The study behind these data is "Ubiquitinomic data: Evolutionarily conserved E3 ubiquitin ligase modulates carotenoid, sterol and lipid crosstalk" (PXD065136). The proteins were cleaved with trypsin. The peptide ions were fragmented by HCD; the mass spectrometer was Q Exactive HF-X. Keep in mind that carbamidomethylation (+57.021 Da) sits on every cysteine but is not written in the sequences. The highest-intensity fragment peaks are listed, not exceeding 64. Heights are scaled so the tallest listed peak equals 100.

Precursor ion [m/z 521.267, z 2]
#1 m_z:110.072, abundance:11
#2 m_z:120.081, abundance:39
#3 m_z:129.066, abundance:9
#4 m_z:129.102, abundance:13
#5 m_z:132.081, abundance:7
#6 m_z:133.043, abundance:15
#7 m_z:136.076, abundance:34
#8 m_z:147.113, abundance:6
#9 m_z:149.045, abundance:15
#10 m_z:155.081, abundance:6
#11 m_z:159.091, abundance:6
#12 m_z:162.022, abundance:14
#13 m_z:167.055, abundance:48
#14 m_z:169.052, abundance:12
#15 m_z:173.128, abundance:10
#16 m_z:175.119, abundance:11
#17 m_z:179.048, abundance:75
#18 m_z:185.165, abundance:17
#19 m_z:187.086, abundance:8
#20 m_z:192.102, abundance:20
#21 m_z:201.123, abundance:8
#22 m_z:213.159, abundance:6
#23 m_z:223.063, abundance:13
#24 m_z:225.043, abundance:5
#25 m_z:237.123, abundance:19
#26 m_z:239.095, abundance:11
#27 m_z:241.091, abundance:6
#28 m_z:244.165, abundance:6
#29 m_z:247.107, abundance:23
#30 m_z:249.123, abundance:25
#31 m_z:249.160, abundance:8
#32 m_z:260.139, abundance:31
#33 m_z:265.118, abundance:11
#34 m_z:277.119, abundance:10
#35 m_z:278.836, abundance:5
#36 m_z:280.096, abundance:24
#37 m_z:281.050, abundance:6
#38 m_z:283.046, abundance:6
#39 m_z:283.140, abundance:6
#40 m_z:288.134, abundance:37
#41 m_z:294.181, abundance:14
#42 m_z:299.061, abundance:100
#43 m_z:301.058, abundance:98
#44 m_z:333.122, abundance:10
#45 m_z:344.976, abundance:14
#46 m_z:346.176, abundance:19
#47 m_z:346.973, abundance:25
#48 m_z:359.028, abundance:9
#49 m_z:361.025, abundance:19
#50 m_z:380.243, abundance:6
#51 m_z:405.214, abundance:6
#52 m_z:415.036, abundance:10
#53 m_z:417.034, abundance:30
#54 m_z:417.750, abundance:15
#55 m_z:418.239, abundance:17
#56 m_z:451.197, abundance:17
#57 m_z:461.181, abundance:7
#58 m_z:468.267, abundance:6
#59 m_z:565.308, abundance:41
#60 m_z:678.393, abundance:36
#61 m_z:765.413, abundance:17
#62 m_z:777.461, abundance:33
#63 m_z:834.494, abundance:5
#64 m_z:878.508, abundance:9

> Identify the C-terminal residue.
It is lysine (K).

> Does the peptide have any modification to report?
None.

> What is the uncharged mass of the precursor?
1040.519 Da, calculated as (m/z − 1.00728) × 2.

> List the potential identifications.
FESLGVDFK 99%

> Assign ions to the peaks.
120.081 is imm F, 129.102 is y1-H2O+, 147.113 is y1+, 249.123 is a2+, 277.119 is b2+, 294.181 is y2+, 765.413 is y7+

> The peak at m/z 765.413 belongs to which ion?
m/z 765.413 is y7+: the last 7 residues (SLGVDFK), charge 1+.

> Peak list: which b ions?
b2.